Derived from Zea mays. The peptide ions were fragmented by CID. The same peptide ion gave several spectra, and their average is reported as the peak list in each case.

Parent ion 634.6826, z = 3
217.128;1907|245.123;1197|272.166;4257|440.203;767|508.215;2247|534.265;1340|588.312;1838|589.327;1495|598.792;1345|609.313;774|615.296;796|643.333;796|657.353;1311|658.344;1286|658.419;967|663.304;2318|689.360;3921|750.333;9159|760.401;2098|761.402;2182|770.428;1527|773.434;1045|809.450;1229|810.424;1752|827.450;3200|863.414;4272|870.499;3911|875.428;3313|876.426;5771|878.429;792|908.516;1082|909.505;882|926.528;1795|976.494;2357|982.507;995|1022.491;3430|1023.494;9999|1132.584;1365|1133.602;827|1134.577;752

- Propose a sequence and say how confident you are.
  LVATGTNIGVILSEFDPR (almost certain)

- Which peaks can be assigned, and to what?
  y2+ at 272.166, y4+ at 534.265, b7+ at 657.353, y5+ at 663.304, y6+ at 750.333, b8+ at 770.428, b9-H2O+ at 809.450, b9-NH3+ at 810.424, b9+ at 827.450, y7+ at 863.414, b10-H2O+ at 908.516, b10-NH3+ at 909.505, b10+ at 926.528, y8+ at 976.494, y10+ at 1132.584, y10+ isotope at 1133.602

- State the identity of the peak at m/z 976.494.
  The ion at m/z 976.494 is y8+, corresponding to the last 8 residues (ILSEFDPR), charge 1+.

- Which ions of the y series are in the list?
  y2, y4, y5, y6, y7, y8 and y10.